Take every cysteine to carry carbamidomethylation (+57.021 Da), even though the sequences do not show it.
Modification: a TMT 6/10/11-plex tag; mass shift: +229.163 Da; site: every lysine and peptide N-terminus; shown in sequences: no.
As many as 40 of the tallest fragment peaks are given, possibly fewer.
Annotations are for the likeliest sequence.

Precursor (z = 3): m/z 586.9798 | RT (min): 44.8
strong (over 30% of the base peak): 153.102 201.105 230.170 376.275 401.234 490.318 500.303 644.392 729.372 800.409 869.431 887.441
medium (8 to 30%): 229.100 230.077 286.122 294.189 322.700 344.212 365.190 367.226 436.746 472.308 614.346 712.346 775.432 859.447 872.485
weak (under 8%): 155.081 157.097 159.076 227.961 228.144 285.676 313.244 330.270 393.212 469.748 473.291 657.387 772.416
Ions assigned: y(1) at 376.275 | y(2) at 490.318 | y(3) 2+ at 294.189 | y(4) at 644.392 | y(4) 2+ at 322.700 | y(5) at 775.432 | y(6) at 872.485 | y(6) 2+ at 436.746 | b(1) at 344.212 | b(2) at 401.234 | b(3) at 500.303 | b(4) at 614.346 | b(5) at 729.372 | b(6) at 800.409 | b(7) at 887.441 | y(2)-NH3 at 473.291 | y(3)-NH3 2+ at 285.676 | b(5)-NH3 at 712.346 | b(7)-H2O at 869.431 | a(3) at 472.308 | a(6) at 772.416 | a(7) at 859.447 | internal GP at 155.081 | internal GV at 157.097 | internal AS at 159.076 | internal PM-CO at 201.105 | internal PM at 229.100 | internal ND at 230.077 | internal PMG at 286.122 | cleaved tag at 230.170
First choice: NGVNDASPMGPNK
Posterior probability: 99%
Modified residues: only the fixed ones
Elemental formula: C68[13C]8H125N19[15N]2O24S
Monoisotopic mass: 1757.9136 Da
Mass error: +2.2 ppm
Matched intensity: 89%
Bond coverage: 12 of 12
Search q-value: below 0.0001
Source protein: Myosin heavy chain 95F (jar, Q01989)
Residues: 1032-1044
Observed mass: 1757.918 Da
Residues the ladder does not order: none

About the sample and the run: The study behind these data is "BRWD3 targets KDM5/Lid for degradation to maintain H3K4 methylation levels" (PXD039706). Sample organism: Drosophila melanogaster. The sample: material: embryos; time: 18-24 h after egg laying; extract: anti-HA immunoprecipitation; mixed conditions: BRWD3-HA IP and Oregon-R control IP, 3 replicates each. The proteins had been digested by trypsin. Tandem mass spectra were obtained on Orbitrap Fusion by means of HCD fragmentation.